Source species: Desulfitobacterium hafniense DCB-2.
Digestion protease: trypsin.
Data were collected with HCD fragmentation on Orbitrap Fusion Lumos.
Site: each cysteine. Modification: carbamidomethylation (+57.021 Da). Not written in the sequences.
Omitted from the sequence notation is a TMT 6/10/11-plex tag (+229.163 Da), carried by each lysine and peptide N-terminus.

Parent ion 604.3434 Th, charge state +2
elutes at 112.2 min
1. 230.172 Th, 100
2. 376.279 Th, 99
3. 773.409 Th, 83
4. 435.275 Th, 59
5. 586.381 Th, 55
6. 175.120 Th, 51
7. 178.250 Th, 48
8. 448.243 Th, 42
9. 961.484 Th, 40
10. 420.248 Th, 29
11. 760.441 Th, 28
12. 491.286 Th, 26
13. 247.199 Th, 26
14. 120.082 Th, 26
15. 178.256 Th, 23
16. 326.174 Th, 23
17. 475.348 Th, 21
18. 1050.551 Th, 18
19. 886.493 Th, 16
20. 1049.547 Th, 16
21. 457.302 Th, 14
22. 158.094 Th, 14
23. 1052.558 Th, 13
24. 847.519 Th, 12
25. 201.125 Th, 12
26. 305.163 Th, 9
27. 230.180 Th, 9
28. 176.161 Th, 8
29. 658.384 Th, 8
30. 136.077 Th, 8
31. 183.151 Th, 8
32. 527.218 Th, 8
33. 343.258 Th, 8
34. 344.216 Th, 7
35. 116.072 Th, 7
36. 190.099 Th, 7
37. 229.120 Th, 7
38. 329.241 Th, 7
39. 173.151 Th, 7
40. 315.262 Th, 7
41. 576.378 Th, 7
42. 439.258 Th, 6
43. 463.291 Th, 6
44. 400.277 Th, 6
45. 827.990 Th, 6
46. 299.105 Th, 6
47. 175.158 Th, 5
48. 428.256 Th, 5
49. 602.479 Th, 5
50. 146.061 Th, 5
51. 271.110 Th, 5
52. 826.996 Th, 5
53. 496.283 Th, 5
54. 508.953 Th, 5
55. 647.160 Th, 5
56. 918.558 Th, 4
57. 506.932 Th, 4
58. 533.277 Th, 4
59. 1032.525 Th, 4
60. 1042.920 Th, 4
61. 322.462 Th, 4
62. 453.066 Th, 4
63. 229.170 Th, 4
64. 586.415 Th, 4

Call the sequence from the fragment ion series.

In neutral form, the 2+ precursor at m/z 604.3434 has a mass of 1206.672 Da.

y ions read from the C-terminal end; the starting point is water plus a proton (19.018):
y1 175.120: +156.102 = R
y3 435.275: +260.155 = a gap, perhaps F + L/I
y? 760.441: +325.166 = residues not identified by this step
The whole peptide (MH+) lies 447.24 above the last y ion, matching a gap, perhaps A + M(+15.99), or M + S, after taking off the terminal +229.16

b-ion series, N-terminus onward, starting at 1.007 (a proton):
b? 448.243: +447.236 = a gap, perhaps A + M(+15.99), or M + S, after taking off the terminal +229.16
b? 658.384: +210.141 = a gap, perhaps L/I + P
b? 773.409: +115.025 = D
b? 886.493: +113.084 = L/I
The whole peptide (MH+ - H2O) lies 303.18 above the last b ion, matching a gap, perhaps F + R

Across the two ladders, b 886.493 to the complement of y 175.120: 147.07 = F

Putting the steps together: <gap 447.236><gap 210.141>DLFR. This is not a full sequence. L stands for leucine or isoleucine, which have the same mass.

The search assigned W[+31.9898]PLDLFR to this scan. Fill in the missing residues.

[+229.1629]-W[+31.9898] weighs 447.232, for the gap of 447.236.
PL weighs 210.137, for the gap of 210.141.
The peptide's calculated mass is 1206.660 Da.

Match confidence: high
Fragment annotation: 230.172 cleaved tag, 773.409 b4, 435.275 y3, 175.120 y1, 448.243 b1, 420.248 a1, 760.441 y6, 120.082 Imm-F, 326.174 internal PLD, 886.493 b5, 158.094 y1-NH3, 305.163 y2-NH3, 658.384 b3, 439.258 internal PLDL, 533.277 y4-NH3